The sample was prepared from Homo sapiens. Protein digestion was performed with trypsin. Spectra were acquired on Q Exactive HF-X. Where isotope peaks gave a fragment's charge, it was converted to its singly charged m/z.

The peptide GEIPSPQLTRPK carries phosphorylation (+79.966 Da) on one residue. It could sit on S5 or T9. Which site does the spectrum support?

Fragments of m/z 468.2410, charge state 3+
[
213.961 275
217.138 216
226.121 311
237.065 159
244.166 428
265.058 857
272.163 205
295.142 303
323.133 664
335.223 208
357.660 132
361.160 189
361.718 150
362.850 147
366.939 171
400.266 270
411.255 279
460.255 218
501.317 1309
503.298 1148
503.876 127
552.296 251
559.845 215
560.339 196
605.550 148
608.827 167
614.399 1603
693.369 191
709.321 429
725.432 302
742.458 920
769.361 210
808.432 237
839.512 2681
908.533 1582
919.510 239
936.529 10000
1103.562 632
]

The modification must be on S5, not on T9, to fit y4 at 501.317, y5 at 614.399 and y7 at 839.512. Modification site S5, peptide GEIPS(ph)PQLTRPK.

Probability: 99%
Explained peaks:
- int PQ, 226.121
- int PS(ph)-CO, 237.065
- y2, 244.166
- int PS(ph), 265.058
- a3, 272.163
- y3, 400.266
- y7-H2O 2+, 411.255
- y4, 501.317
- y9-H3PO4 2+, 503.298
- y10-H3PO4 2+, 559.845
- y10 2+, 608.827
- y5, 614.399
- y6-NH3, 725.432
- y6, 742.458
- y7, 839.512
- y8-H3PO4, 908.533
- y9, 1103.562